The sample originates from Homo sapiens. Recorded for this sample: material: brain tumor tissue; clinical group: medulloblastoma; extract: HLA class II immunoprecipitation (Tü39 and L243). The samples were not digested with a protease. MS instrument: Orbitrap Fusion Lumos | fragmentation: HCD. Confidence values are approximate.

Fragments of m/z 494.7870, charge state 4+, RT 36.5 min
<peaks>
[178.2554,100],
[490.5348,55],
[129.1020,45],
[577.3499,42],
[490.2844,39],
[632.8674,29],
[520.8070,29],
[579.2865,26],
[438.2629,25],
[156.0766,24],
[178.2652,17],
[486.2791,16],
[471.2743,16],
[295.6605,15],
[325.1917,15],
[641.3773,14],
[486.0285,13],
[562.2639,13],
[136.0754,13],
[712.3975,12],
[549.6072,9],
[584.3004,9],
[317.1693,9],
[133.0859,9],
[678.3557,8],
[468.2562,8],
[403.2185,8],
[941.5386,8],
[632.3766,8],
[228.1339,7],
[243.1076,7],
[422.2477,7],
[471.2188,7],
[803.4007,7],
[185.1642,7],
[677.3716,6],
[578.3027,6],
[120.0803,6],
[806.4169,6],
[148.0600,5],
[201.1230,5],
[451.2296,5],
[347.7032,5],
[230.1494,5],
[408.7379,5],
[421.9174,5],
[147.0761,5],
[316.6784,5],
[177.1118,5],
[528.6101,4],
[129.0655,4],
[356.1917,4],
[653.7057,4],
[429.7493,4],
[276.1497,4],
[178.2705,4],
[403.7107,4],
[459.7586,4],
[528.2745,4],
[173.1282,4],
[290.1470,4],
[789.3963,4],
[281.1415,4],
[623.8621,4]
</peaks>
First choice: QPKGGQVQIVTKKIDLSH
Match confidence: 99%
Molecular formula: C87H150N26O26
Calculated monoisotopic mass: 1975.1215 Da
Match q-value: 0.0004
Protein: Microtubule-associated protein 2 (MAP2, P11137)
Location: 1686-1703
Observed mass: 1975.119 Da
Marked peaks: 156.0766 = y1, 173.1282 = int(VT-CO), 201.1230 = int(VT), 228.1339 = int(QV), 230.1494 = int(TK), 243.1076 = y2, 290.1470 = b6-NH3^2, 356.1917 = y3, 403.2185 = b8-H2O^2, 403.7107 = b8-NH3^2, 422.2477 = b12^3, 451.2296 = b5-NH3, 459.7586 = b9-H2O^2, 468.2562 = b5, 471.2188 = y4, 471.2743 = y8^2, 490.2844 = precursor-H2O^4, 490.5348 = precursor-NH3^4, 520.8070 = y9^2, 577.3499 = y10^2, 578.3027 = b6-H2O, 579.2865 = b6-NH3, 584.3004 = y5, 623.8621 = b12-H2O^2, 632.3766 = y11-H2O^2, 632.8674 = b12^2, 641.3773 = y11^2, 677.3716 = b7-H2O, 678.3557 = b7-NH3, 712.3975 = y6, 806.4169 = b8-NH3, 941.5386 = y8